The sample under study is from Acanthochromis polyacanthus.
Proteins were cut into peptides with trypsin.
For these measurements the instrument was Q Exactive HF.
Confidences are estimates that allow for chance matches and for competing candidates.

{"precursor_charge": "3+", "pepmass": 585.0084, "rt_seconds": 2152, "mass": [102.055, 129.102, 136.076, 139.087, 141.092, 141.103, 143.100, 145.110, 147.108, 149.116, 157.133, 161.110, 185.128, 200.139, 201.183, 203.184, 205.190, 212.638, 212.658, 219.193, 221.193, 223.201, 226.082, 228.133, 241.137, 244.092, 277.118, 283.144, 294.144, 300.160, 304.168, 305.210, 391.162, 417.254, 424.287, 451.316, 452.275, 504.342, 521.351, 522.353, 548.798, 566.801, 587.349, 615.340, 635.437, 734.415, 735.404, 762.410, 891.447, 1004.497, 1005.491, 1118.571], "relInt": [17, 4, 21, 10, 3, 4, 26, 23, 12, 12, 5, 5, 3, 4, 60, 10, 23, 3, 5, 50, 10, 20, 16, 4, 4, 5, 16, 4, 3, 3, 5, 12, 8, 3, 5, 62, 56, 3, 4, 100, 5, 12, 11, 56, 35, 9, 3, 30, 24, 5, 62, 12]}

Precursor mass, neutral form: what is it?
With 1.00728 as the proton mass, (m/z − 1.00728) × 3 = 1752.003 Da.

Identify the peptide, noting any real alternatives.
1) [+304.2054]-FYFENLLAK[+304.2054], probability 99%

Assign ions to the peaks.
102.055 = Imm-E; 136.076 = Imm-Y; 157.133 = int. LA-CO; 185.128 = int. LA; 200.139 = int. NL-CO; 226.082 = int. EN-H2O; 228.133 = int. NL; 244.092 = int. EN; 277.118 = int. FE; 305.210 = intact tag; 424.287 = a1; 451.316 = y1; 452.275 = b1; 504.342 = y2-H2O; 522.353 = y2; 587.349 = a2; 615.340 = b2; 635.437 = y3; 734.415 = a3; 762.410 = b3; 891.447 = b4; 1005.491 = b5; 1118.571 = b6

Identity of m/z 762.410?
The peak at m/z 762.410 belongs to b3, i.e. the first 3 residues (FYF), charge 1+.